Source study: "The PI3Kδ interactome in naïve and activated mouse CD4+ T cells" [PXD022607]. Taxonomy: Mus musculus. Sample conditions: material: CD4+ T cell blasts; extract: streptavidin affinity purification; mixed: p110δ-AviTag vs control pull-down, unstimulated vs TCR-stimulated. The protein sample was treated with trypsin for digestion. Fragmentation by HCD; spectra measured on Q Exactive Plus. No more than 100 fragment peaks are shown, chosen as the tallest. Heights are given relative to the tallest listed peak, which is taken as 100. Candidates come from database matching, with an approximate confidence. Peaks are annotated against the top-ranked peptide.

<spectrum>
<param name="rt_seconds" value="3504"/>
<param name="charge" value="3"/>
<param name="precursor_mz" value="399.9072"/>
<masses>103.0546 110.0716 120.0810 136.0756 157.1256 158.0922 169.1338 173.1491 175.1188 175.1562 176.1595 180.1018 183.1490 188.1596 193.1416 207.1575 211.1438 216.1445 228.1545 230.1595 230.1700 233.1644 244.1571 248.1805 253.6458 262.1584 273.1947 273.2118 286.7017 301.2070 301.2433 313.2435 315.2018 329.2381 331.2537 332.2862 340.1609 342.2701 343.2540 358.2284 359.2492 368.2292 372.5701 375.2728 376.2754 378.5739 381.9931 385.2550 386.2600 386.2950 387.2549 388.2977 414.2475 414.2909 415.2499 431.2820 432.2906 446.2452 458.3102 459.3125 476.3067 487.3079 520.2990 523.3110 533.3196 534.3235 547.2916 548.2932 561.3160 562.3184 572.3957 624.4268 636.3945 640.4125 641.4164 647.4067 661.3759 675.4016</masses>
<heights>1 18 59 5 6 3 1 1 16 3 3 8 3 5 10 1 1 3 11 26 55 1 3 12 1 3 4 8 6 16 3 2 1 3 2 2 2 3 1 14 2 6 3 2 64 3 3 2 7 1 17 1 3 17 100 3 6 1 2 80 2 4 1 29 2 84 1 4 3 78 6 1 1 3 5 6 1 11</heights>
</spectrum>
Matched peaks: 376.2754 [y1 +K(tmt)]; 523.3110 [y2 +M(ox)]; 262.1584 [y2^2+]; 636.3945 [y3 +L]; 301.2070 [b1 +(tmt)-A]; 358.2284 [b2 +G]; 415.2499 [b3 +G]; 562.3184 [b4 +F]; 675.4016 [b5 +L]; 359.2492 [y1-NH3]; 459.3125 [y2-CH4SO]; 230.1595 [y2-CH4SO^2+]; 253.6458 [y2-NH3^2+]; 572.3957 [y3-CH4SO]; 273.2118 [a1]; 387.2549 [a3]; 534.3235 [a4]; 647.4067 [a5]; 378.5739 [p-CH4SO^3+]; 120.0810 [immonium F]; 230.1700 [whole tag]
Candidate: (tmt)-AGGFLM(ox)K(tmt) 0.99
Monoisotopic mass: 1196.6993 Da
Matched intensity: 74%
Backbone bonds with an ion: 6 of 6
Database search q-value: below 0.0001
Protein: Phosphoglycerate kinase 1 (Pgk1, P09411)
Residues: 185-191
Observed mass: 1196.700 Da
Residues the ladder does not order: none